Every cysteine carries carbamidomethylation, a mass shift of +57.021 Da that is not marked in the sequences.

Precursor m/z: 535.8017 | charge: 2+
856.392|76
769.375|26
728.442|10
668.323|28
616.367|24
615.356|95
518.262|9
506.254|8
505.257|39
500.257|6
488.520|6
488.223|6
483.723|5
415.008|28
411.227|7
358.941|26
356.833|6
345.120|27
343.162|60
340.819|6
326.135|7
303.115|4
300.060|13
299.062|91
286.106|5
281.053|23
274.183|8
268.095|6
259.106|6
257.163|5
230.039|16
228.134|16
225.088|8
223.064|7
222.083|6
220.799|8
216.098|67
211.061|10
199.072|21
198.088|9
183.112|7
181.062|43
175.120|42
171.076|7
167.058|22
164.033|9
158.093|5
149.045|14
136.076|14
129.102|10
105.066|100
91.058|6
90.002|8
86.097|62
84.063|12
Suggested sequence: INDIPTNKR (0.95)
Molecular formula: C45H79N15O15; Precursor mass error: +0.8 ppm; Explained intensity: 25%; Source protein: Spermidine/putrescine import ATP-binding protein PotA (potA, Q97Q42); Protein positions: 71-79; Protein's organism: Streptococcus pneumoniae
Fragment annotation:
856.392|76 ?
769.375|26 ?
728.442|10 y6
668.323|28 ?
616.367|24 ?
615.356|95 y5
518.262|9 ?
506.254|8 ?
505.257|39 ?
500.257|6 ?
488.520|6 ?
488.223|6 ?
483.723|5 ?
415.008|28 ?
411.227|7 ?
358.941|26 ?
356.833|6 ?
345.120|27 ?
343.162|60 b3
340.819|6 ?
326.135|7 b3-NH3
303.115|4 ?
300.060|13 ?
299.062|91 ?
286.106|5 ?
281.053|23 ?
274.183|8 ?
268.095|6 ?
259.106|6 ?
257.163|5 ?
230.039|16 ?
228.134|16 b2
225.088|8 ?
223.064|7 ?
222.083|6 ?
220.799|8 ?
216.098|67 ?
211.061|10 ?
199.072|21 ?
198.088|9 ?
183.112|7 ?
181.062|43 ?
175.120|42 y1
171.076|7 ?
167.058|22 ?
164.033|9 ?
158.093|5 y1-NH3
149.045|14 ?
136.076|14 ?
129.102|10 ?
105.066|100 ?
91.058|6 ?
90.002|8 ?
86.097|62 immonium L/I
84.063|12 ?

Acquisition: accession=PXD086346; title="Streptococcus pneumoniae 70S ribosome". The sample derives from Streptococcus pneumoniae TIGR4. Sample conditions: strain: TIGR4; material: purified 70S ribosome; genotype: wild type; extract: in-gel trypsin digest, three gel slices. Cleavage enzyme: trypsin. Spectra from Q Exactive HF.